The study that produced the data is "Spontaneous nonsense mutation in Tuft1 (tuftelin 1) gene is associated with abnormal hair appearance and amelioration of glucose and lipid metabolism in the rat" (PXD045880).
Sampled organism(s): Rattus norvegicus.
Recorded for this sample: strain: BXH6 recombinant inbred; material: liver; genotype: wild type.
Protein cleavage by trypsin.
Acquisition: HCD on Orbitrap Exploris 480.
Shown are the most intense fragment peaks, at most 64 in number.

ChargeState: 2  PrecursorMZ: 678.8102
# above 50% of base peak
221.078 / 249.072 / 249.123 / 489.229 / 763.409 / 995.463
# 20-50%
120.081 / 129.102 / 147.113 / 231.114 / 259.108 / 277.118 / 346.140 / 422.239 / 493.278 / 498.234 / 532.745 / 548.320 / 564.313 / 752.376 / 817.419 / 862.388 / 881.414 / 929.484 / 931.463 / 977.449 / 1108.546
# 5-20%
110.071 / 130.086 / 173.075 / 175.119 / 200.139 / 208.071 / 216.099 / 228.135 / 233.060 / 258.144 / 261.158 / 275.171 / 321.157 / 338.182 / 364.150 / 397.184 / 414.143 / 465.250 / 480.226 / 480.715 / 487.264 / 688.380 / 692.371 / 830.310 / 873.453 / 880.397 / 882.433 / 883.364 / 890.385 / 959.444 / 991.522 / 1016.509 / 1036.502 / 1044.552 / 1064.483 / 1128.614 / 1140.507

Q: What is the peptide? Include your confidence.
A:
  C[+45.9877]VLNEGM[+15.9949]PIYR, probability 99%

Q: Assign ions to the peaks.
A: a2+ 221.078, y8+ 995.463, y8-H2O++ 489.229, b2+ 249.072, y4+ 548.320, y6+ 752.376, y8-H2O+ 977.449, y8-CH4SO+ 931.463, y7-CH4SO+ 817.419, y7+ 881.414, y9+ 1108.546, y8++ 498.234, y9-CH4SO+ 1044.552, y1+ 175.119, y6-CH4SO+ 688.380, y2+ 338.182, y2-NH3+ 321.157